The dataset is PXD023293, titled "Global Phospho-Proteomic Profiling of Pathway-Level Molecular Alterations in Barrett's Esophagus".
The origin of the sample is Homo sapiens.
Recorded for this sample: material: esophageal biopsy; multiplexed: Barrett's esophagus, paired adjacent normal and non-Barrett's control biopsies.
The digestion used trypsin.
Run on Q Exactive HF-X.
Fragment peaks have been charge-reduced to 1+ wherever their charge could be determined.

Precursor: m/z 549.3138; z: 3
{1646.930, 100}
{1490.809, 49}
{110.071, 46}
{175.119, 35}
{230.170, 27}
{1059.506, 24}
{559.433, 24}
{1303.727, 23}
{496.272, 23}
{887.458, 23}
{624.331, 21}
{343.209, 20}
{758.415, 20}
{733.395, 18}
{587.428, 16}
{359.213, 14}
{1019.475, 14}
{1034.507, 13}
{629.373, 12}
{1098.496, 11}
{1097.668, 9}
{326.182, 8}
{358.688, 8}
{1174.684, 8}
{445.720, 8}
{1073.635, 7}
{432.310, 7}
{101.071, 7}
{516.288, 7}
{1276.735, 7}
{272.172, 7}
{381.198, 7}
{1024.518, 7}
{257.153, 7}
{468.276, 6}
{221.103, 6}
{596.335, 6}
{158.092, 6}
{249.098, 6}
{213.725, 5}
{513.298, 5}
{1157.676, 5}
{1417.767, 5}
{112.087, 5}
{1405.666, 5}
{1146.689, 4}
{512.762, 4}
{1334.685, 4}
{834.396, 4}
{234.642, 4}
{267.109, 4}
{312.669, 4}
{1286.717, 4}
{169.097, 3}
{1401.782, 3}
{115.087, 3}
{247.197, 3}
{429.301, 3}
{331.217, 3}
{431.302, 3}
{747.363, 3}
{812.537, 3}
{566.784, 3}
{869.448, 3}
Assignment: [TMT6plex]-K[TMT6plex]PQSSSTEPAR - firm
Mods: a TMT 6/10/11-plex tag on the N-terminus and a TMT 6/10/11-plex tag on K1
Molecular formula: C64[13C]8H122N18[15N]2O23
Monoisotopic mass: 1644.9201 Da
Error: -0.3 ppm
Intensity explained: 30%
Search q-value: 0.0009
Order taken from the database: P2-Q3, P9-A10
Peak identities: 175.119 (y1), 230.170 (tag ion), 1059.506 (y10), 559.433 (a1), 1303.727 (b8), 343.209 (y3), 587.428 (b1), 326.182 (y3-NH3), 1174.684 (b7), 1073.635 (b6), 101.071 (Q immonium), 158.092 (y1-NH3), 112.087 (R-NH3 immonium), 1146.689 (a7), 834.396 (y8), 747.363 (y7), 812.537 (b3)